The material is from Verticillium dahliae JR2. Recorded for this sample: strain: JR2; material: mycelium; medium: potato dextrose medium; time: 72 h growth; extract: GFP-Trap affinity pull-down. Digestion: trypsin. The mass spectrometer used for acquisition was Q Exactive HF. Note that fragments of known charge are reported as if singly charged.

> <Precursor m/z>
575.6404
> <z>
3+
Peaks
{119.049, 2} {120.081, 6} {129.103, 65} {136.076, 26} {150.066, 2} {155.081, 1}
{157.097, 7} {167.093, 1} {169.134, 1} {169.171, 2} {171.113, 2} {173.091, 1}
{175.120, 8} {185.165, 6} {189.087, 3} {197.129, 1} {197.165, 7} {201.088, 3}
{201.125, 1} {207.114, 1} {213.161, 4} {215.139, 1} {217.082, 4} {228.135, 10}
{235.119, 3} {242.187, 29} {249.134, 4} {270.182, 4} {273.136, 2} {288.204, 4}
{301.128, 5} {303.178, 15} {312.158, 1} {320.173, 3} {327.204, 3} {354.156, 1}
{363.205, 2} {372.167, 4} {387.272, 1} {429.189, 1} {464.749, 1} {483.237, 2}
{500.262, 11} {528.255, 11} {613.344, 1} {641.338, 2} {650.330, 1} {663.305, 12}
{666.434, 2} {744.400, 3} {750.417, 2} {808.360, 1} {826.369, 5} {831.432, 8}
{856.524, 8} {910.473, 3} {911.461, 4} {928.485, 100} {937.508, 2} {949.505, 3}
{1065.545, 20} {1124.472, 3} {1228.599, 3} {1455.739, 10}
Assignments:
928.485,y8
129.103,a1
242.187,a2
136.076,imm Y
1065.545,y9
228.135,internal-GVA
1455.739,y13
175.120,y1
831.432,y7
157.097,b1
185.165,internal-LV-28
301.128,internal-YH
372.167,internal-AYH
213.161,internal-LV
911.461,y8-17
270.182,b2
235.119,internal-HP
910.473,y8-18
744.400,y6
1228.599,y10
327.204,b3
171.113,internal-IG
273.136,internal-YH-28
464.749,y8(2+)
650.330,y11(2+)
387.272,y3
Top hit: (+57.02)-VIGVAYHPSNNELVR, 0.85
Mods: carbamidomethylation on the N-terminus
Calculated mass: 1723.9006 Da
Share of listed intensity explained: 72%
Bonds covered: 11 of 14
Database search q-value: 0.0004
Precursor neutral mass: 1723.899 Da
Residues the ladder does not order: N10-E12, L13-V14